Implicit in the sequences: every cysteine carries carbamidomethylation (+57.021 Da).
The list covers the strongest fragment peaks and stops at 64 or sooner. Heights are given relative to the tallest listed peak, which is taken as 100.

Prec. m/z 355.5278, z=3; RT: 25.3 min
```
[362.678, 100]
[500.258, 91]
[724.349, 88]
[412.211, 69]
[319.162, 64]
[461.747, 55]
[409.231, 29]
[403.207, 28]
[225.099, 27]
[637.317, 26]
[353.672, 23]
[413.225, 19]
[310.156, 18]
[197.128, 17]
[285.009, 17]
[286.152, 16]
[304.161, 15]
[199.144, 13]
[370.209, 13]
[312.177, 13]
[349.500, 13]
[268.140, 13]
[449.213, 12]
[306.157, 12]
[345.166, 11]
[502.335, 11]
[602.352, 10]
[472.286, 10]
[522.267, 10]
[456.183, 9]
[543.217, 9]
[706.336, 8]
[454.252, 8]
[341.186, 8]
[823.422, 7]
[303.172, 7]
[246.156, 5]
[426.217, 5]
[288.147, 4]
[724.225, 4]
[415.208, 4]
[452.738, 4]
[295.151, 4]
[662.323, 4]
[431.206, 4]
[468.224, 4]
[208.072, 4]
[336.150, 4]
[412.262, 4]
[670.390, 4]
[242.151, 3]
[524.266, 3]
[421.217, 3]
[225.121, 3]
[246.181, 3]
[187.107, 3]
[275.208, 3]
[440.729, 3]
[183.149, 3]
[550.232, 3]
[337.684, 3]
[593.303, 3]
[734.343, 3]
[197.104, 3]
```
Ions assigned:
ion	m/z
y2 +HR	312.177
y3 +T	413.225
y4 +S	500.258
y5 +H	637.317
y5++	319.162
y6 +S	724.349
y6++	362.678
y7 +V	823.422
y7++	412.211
y8++ +V	461.747
b2 +(carb)-VV	242.151
y2-NH3	295.151
y5-H2O++	310.156
y6-H2O	706.336
y6-H2O++	353.672
y7-H2O++	403.207
y8-H2O++	452.738
internal-VS	187.107
internal-SH-CO	197.104
internal-VV	199.144
internal-SH	225.099
Proposed peptides:
1) (carb)-VVVSHSTHR, very high, 99%
Formula: C44H73N17O14 | Precursor mass error: +8.7 ppm | Intensity explained: 67% | Order taken from the database: H8-R9

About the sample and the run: Source species: Homo sapiens. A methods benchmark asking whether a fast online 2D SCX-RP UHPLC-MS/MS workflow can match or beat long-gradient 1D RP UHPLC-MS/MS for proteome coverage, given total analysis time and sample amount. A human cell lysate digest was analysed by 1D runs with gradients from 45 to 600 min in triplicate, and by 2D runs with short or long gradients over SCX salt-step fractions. The sample: material: cell lysate tryptic digest; method: 1D RP UHPLC-MS/MS, 600 min gradient. The protein sample was treated with trypsin for digestion. Fragmentation technique: HCD.